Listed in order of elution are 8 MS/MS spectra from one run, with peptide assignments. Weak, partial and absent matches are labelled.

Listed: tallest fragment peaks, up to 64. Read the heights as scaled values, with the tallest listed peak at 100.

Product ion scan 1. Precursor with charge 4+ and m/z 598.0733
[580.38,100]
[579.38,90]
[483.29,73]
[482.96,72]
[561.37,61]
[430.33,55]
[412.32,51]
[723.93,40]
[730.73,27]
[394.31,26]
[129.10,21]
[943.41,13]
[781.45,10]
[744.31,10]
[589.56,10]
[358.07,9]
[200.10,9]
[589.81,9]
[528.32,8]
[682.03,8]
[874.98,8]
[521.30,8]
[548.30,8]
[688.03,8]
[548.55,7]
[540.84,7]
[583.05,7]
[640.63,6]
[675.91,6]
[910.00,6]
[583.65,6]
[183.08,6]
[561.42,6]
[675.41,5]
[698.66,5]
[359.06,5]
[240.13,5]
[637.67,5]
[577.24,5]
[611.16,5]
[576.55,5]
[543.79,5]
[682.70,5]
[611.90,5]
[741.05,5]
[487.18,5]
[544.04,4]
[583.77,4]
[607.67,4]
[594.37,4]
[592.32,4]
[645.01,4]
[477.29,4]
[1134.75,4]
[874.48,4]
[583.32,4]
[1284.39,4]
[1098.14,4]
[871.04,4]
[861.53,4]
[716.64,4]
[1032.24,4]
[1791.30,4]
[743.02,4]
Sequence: AQKENAGEDPGLARQAPKPRKQ
ID confidence: probable, 90%
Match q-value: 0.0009
Organism: Homo sapiens
Precursor neutral mass: 2388.264 Da
Fragment annotation: 528.32 -> y4 | 675.41 -> y12++ | 723.93 -> y13++ | 482.96 -> y13+++ | 781.45 -> y14++ | 521.30 -> y14+++ | 874.48 -> y16++ | 583.32 -> y16+++ | 910.00 -> y17++ | 645.01 -> y18+++ | 688.03 -> y19+++ | 730.73 -> y20+++ | 548.30 -> y20++++ | 200.10 -> b2 | 943.41 -> b9 | 183.08 -> b2-NH3 | 483.29 -> y13+++ M+1 | 548.55 -> y20++++ M+1 | 583.65 -> y16+++ M+1 | 675.91 -> y12++ M+1 | 874.98 -> y16++ M+1

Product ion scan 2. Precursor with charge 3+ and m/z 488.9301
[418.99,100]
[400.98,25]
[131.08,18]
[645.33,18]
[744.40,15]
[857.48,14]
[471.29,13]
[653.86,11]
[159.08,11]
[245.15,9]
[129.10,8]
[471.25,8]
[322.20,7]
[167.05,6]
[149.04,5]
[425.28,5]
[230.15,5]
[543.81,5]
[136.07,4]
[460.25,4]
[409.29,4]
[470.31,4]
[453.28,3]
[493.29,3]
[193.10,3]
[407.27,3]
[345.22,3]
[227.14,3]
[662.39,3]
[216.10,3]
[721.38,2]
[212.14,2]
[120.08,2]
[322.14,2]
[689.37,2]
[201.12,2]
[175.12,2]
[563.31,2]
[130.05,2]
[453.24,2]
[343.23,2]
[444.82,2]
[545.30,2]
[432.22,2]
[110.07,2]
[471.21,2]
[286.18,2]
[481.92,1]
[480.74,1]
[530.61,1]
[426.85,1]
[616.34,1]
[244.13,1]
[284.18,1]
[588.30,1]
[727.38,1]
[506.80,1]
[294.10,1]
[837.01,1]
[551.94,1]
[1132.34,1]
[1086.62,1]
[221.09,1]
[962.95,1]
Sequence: SAGYTKLVGQDVAR
ID confidence: secure, 99%
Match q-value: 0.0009
Organism: Homo sapiens
Precursor neutral mass: 1463.768 Da
Fragment annotation: 175.12 -> y1 | 345.22 -> y3 | 460.25 -> y4 | 588.30 -> y5 | 645.33 -> y6 | 744.40 -> y7 | 857.48 -> y8 | 493.29 -> y9++ | 1086.62 -> y10 | 543.81 -> y10++ | 653.86 -> y12++ | 689.37 -> y13++ | 159.08 -> b2 | 216.10 -> b3 | 721.38 -> b7 | 616.34 -> y11-H2O++ | 131.08 -> a2 | 322.14 -> internal-GYT | 343.23 -> internal-TKL | 136.07 -> imm. Y

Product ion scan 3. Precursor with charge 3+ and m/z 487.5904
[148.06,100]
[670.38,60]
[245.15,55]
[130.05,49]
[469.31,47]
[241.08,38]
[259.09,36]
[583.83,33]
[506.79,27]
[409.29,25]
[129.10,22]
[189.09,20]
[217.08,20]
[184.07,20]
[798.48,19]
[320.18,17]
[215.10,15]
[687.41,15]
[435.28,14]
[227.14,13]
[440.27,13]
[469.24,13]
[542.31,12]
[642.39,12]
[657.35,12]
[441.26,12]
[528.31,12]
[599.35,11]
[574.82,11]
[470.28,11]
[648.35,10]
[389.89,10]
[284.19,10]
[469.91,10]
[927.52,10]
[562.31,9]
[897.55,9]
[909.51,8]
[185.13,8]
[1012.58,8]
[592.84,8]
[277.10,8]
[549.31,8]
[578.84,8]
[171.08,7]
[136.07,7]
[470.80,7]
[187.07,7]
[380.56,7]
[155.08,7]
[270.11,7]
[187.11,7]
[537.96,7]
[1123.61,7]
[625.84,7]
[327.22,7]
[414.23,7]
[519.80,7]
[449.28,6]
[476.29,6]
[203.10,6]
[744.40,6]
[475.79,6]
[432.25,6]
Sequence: SEIRLAKVDATEE
ID confidence: secure, 99%
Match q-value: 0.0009
Organism: Homo sapiens
Precursor neutral mass: 1459.749 Da
Fragment annotation: 148.06 -> y1 | 277.10 -> y2 | 217.08 -> b2 | 599.35 -> b5 | 670.38 -> b6 | 798.48 -> b7 | 897.55 -> b8 | 449.28 -> b8++ | 1012.58 -> b9 | 506.79 -> b9++ | 542.31 -> b10++ | 592.84 -> b11++ | 657.35 -> b12++ | 130.05 -> y1-H2O | 259.09 -> y2-H2O | 469.24 -> b4-NH3 | 440.27 -> b8-H2O++ | 583.83 -> b11-H2O++ | 648.35 -> b12-H2O++ | 189.09 -> a2 | 642.39 -> a6 | 185.13 -> internal-LA | 187.07 -> internal-DA | 187.11 -> internal-VD-CO | 215.10 -> internal-VD | 414.23 -> internal-AKVD

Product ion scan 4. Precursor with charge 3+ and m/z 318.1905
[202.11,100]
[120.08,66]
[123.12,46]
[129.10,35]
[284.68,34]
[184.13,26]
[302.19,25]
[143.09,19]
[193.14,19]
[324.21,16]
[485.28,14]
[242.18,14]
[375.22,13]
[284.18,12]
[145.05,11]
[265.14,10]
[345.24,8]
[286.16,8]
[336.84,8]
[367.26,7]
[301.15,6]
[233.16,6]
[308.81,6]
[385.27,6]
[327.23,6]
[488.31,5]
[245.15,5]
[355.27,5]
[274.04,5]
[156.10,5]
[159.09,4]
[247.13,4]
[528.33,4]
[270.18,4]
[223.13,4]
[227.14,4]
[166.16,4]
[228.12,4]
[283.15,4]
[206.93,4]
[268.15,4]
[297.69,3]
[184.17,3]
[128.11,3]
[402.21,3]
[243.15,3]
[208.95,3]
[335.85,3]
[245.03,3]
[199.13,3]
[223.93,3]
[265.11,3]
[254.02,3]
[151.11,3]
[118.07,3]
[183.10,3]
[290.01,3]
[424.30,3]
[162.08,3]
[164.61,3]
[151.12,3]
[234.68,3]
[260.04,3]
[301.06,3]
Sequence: no confident match
Precursor neutral mass: 951.550 Da

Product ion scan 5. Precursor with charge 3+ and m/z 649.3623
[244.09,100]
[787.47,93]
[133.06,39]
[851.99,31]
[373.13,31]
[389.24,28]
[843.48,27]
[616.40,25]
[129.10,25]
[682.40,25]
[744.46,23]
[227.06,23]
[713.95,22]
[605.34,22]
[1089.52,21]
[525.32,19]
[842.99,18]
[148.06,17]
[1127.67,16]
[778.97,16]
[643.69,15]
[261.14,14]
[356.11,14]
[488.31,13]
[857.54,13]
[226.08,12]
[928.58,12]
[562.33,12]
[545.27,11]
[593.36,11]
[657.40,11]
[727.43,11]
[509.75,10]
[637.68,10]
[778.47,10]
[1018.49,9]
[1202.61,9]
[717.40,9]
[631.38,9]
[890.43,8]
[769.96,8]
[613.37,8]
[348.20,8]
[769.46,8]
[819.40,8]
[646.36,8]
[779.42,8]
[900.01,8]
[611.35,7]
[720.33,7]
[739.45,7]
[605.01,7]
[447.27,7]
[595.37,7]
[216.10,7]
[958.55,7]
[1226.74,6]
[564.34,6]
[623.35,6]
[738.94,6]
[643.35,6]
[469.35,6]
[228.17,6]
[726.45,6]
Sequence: DQEPLHVAQALQKVKIE
ID confidence: secure, 99%
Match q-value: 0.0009
Organism: Homo sapiens
Precursor neutral mass: 1945.065 Da
Fragment annotation: 148.06 -> y1 | 261.14 -> y2 | 389.24 -> y3 | 488.31 -> y4 | 616.40 -> y5 | 744.46 -> y6 | 857.54 -> y7 | 928.58 -> y8 | 1127.67 -> y10 | 564.34 -> y10++ | 1226.74 -> y11 | 682.40 -> y12++ | 738.94 -> y13++ | 787.47 -> y14++ | 525.32 -> y14+++ | 851.99 -> y15++ | 244.09 -> b2 | 373.13 -> b3 | 720.33 -> b6 | 819.40 -> b7 | 890.43 -> b8 | 1018.49 -> b9 | 509.75 -> b9++ | 1089.52 -> b10 | 545.27 -> b10++ | 1202.61 -> b11 | 779.42 -> b14++ | 900.01 -> b16++ | 726.45 -> y6-H2O | 727.43 -> y6-NH3 | 778.47 -> y14-H2O++ | 842.99 -> y15-H2O++ | 226.08 -> b2-H2O | 227.06 -> b2-NH3 | 356.11 -> b3-NH3 | 216.10 -> a2 | 643.35 -> precursor-H2O+++ | 643.69 -> precursor-NH3+++ | 228.17 -> internal-KV | 348.20 -> internal-PLH | 447.27 -> internal-PLHV | 469.35 -> internal-KVKI | 646.36 -> internal-PLHVAQ | 739.45 -> y13++ M+1 | 778.97 -> y14-H2O++ M+1 | 843.48 -> y15-H2O++ M+1

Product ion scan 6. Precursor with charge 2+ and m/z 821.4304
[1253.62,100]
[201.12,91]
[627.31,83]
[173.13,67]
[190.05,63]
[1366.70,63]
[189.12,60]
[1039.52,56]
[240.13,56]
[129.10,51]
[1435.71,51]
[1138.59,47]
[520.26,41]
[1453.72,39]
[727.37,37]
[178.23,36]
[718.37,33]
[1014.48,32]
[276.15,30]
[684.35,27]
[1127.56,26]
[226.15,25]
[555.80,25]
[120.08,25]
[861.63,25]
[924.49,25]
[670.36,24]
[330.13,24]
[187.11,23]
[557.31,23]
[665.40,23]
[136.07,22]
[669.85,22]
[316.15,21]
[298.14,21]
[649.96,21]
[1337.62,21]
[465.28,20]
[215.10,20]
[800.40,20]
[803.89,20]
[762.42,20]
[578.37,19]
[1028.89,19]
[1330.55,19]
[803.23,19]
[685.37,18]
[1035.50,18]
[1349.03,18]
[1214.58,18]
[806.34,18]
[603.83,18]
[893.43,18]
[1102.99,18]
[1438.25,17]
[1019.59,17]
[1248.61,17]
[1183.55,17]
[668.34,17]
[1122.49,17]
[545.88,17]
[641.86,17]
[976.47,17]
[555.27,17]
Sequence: (pyro)-QKPKISMQDVDLSLG
ID confidence: secure, 99%
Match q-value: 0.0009
Organism: Homo sapiens
Precursor neutral mass: 1640.846 Da
Fragment annotation: 189.12 -> y2 | 276.15 -> y3 | 240.13 -> b2 | 465.28 -> b4 | 578.37 -> b5 | 665.40 -> b6 | 924.49 -> b8 | 1039.52 -> b9 | 520.26 -> b9++ | 1138.59 -> b10 | 1253.62 -> b11 | 627.31 -> b11++ | 1366.70 -> b12 | 1453.72 -> b13 | 727.37 -> b13++ | 1435.71 -> b13-H2O | 173.13 -> internal-IS-CO | 187.11 -> internal-DV-CO | 201.12 -> internal-IS | 215.10 -> internal-DV | 226.15 -> internal-KP | 298.14 -> internal-DLS-H2O | 316.15 -> internal-DLS | 330.13 -> internal-DVD | 557.31 -> internal-PKISM | 685.37 -> internal-PKISMQ

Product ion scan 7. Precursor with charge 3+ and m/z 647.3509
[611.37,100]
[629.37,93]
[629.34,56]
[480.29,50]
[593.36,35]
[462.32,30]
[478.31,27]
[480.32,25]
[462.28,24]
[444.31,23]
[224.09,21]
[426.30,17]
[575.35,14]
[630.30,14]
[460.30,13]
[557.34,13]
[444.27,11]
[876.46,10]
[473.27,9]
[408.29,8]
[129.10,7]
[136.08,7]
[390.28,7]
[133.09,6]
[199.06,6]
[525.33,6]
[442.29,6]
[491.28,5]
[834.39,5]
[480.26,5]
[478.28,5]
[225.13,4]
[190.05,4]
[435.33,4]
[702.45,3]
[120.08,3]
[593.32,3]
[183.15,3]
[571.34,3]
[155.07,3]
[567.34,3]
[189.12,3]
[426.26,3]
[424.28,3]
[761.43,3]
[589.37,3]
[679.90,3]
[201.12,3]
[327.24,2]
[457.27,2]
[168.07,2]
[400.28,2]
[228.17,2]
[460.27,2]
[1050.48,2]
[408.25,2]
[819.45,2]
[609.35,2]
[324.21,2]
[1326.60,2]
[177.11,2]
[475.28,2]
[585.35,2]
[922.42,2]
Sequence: KVVVYLQKLDTAYDDLG
ID confidence: probable, 90%
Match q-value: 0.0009
Organism: Homo sapiens
Precursor neutral mass: 1939.031 Da
Fragment annotation: 189.12 -> y2 | 228.17 -> b2 | 327.24 -> b3 | 589.37 -> b5 | 702.45 -> b6 | 679.90 -> b12++ | 761.43 -> b13++ | 876.46 -> b15++ | 585.35 -> b10-NH3++ | 136.08 -> imm. Y

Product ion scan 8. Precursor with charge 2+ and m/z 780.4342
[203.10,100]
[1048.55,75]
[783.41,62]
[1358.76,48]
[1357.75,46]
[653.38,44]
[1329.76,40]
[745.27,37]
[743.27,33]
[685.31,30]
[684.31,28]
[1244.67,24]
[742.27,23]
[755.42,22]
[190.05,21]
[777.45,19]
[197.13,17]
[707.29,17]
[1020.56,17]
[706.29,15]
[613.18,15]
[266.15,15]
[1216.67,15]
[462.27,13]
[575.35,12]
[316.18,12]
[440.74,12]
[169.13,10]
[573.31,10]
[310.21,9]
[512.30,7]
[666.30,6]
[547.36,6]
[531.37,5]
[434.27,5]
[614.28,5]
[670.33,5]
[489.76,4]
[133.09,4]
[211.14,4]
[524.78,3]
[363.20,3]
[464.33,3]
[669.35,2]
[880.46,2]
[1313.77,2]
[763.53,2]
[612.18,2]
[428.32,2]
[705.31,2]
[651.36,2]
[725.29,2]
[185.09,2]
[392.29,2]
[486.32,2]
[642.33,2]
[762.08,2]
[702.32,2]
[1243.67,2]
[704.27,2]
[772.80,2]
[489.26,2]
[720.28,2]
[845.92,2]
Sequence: (pyro)-QSPRAFIPPAPVLPS
ID confidence: secure, 99%
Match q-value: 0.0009
Organism: Homo sapiens
Precursor neutral mass: 1558.854 Da
Fragment annotation: 203.10 -> y2 | 316.18 -> y3 | 512.30 -> y5 | 777.45 -> y8 | 670.33 -> b6 | 783.41 -> b7 | 880.46 -> b8 | 440.74 -> b8++ | 489.26 -> b9++ | 1048.55 -> b10 | 524.78 -> b10++ | 573.31 -> b11++ | 1244.67 -> b12 | 1357.75 -> b13 | 185.09 -> y2-H2O | 642.33 -> a6 | 755.42 -> a7 | 1020.56 -> a10 | 1216.67 -> a12 | 1329.76 -> a13 | 169.13 -> internal-PV-CO | 197.13 -> internal-PV | 211.14 -> internal-IP | 266.15 -> internal-PPA | 310.21 -> internal-PVL | 363.20 -> internal-PPAP | 462.27 -> internal-PPAPV | 575.35 -> internal-PPAPVL | 1358.76 -> b13 M+1

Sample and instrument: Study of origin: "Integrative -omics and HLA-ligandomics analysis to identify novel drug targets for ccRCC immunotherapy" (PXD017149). Organism of origin: Homo sapiens. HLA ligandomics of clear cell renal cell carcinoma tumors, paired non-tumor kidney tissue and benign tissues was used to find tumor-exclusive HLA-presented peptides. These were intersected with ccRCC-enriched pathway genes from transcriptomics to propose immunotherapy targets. Sample conditions: material: tumor tissue; clinical group: clear cell renal cell carcinoma; extract: HLA class II peptides (Tü39 and L243 immunoprecipitation). The experiment did not involve protease digestion of the sample. Fragmentation by HCD; spectra measured on LTQ Orbitrap.